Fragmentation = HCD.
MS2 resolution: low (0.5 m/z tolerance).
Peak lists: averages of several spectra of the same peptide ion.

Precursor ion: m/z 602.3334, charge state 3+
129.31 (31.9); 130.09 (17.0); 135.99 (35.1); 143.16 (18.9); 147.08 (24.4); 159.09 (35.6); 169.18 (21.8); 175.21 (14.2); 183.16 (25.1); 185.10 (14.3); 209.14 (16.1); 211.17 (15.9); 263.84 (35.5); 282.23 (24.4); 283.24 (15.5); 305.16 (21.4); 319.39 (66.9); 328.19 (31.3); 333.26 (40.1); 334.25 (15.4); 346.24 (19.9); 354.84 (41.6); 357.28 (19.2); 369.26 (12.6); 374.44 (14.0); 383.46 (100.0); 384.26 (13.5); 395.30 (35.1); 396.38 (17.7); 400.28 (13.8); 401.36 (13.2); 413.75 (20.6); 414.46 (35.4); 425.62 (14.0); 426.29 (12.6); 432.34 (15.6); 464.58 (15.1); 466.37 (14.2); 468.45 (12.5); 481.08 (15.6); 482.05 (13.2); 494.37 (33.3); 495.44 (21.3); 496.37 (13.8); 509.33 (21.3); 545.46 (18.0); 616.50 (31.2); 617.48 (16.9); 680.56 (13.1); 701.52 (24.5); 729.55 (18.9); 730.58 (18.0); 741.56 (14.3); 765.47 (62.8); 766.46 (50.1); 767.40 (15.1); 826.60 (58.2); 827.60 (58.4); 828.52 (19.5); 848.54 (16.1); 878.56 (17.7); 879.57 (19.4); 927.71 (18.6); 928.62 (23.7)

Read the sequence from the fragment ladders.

Since the precursor at m/z 602.3334 has charge 3+, its neutral mass is 1803.978 Da.

Start at 19.018 (water plus a proton) and follow the y series from the C-terminus:
y1 147.08: +128.06 = K/Q
y2 333.26: +186.18 = W
y3 432.34: +99.08 = V
y4 545.46: +113.12 = L/I
y5 616.50: +71.04 = A
y6 729.55: +113.05 = L/I
y7 826.60: +97.05 = P
y8 927.71: +101.11 = T
End of the y ladder to MH+: 877.28 = a stretch that the mass alone does not identify

Reading from the N-terminal end, the b series starts at a proton (1.007):
b2 209.14: +208.13 = a gap that fits A + H (order open)
b3 346.24: +137.10 = H
b4 509.33: +163.09 = Y
b 765.47: +256.14 = a mass that would fit K/Q + K/Q
b 878.56: +113.09 = L/I

These steps get as far as [208.13]HY[256.14]LTPLALVW(K/Q), leaving the gaps open. Each L may be isoleucine.

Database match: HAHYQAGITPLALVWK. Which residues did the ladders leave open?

Gap 208.13 -> HA (208.096)
Gap 256.14 -> QAG (256.117)
Its calculated mass is 1803.978 Da, and the precursor gives 1803.978.

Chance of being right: 99%
Identified fragments: 147.08 y1 +K | 333.26 y2 +W | 432.34 y3 +V | 545.46 y4 +L | 616.50 y5 +A | 729.55 y6 +L | 826.60 y7 +P | 927.71 y8 +T | 464.58 y8^2 | 209.14 b2 +HA | 346.24 b3 +H | 509.33 b4 +Y | 319.39 b5^2 +Q | 354.84 b6^2 +A | 765.47 b7 +G | 383.46 b7^2 | 878.56 b8 +I | 328.19 b3-H2O | 135.99 immonium Y | 159.09 immonium W